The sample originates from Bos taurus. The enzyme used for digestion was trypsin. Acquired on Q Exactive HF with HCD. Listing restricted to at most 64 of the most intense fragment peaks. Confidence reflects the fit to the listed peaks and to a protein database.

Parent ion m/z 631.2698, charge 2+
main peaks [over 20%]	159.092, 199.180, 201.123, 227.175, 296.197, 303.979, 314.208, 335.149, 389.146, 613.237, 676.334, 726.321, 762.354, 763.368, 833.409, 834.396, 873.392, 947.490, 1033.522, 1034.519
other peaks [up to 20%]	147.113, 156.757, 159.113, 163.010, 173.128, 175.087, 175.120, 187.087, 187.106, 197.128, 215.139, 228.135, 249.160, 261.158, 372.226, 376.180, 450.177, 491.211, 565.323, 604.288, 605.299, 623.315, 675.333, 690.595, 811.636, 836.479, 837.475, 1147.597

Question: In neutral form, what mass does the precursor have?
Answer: Mass (neutral) 1260.525 Da, computed as (m/z − 1.00728) × 2.

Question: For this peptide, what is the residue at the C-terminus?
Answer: Arginine (R)

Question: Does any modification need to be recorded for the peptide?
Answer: Yes, record carbamidomethylation on C8.

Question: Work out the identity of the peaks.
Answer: {"y1+ +R": 175.120, "y2+ +C[Carbamidomethyl]": 335.149, "y3+ +D": 450.177, "y4+ +Y": 613.237, "y5+ +L": 726.321, "y6+ +F": 873.392, "b3+ +SDW": 389.146, "imm. W": 159.092}

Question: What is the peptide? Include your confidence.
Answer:
  SDWFLYDC[Carbamidomethyl]R	99%
Probable second peptide in the scan: LLSLASALDDNK, 2+, precursor 630.35. Ions: y1+ 147.113, b2+ 227.175, y2+ 261.158, b3+ 314.208, y3+ 376.180, y4+ 491.211, y6+ 675.333, y10+ 1033.522